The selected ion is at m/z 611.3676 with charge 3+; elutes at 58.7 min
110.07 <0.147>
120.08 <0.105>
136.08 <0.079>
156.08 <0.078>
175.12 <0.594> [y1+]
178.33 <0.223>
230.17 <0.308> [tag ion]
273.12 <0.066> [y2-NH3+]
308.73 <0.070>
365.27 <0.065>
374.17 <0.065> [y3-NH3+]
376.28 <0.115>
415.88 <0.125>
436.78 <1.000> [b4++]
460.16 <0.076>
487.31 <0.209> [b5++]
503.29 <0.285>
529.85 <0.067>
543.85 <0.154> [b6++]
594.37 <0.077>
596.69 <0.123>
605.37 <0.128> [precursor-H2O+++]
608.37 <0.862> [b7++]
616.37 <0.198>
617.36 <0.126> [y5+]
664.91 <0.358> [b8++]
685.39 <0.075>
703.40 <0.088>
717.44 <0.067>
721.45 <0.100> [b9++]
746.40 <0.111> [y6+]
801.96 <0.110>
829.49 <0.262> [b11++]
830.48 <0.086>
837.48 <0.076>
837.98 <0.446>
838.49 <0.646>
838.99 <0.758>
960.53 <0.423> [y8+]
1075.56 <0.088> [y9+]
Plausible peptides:
1) [TMT6plex]-GK[TMT6plex]IDTIEIITDR: almost certain
Modified residues: a TMT 6/10/11-plex tag on the N-terminus and a TMT 6/10/11-plex tag on K2
Elemental formula: C75[13C]8H144N18[15N]2O25
Calculated mass: 1831.0821 Da
Error: -0.6 ppm
Intensity explained: 54%
Backbone bonds with an ion: 8 of 11
Precursor neutral mass: 1831.081 Da
Residues whose order the peaks leave open: G1-I3, T10-D11

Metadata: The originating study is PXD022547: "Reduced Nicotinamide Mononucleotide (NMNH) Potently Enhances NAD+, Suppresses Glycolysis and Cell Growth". Derived from Homo sapiens. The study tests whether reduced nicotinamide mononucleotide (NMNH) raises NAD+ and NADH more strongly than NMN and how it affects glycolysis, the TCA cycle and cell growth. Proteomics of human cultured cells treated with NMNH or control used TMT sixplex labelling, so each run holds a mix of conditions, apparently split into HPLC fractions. Sample details: material: cultured cells. Digestion protease: trypsin. Fragmentation was carried out by HCD, with Orbitrap Fusion Lumos as the instrument.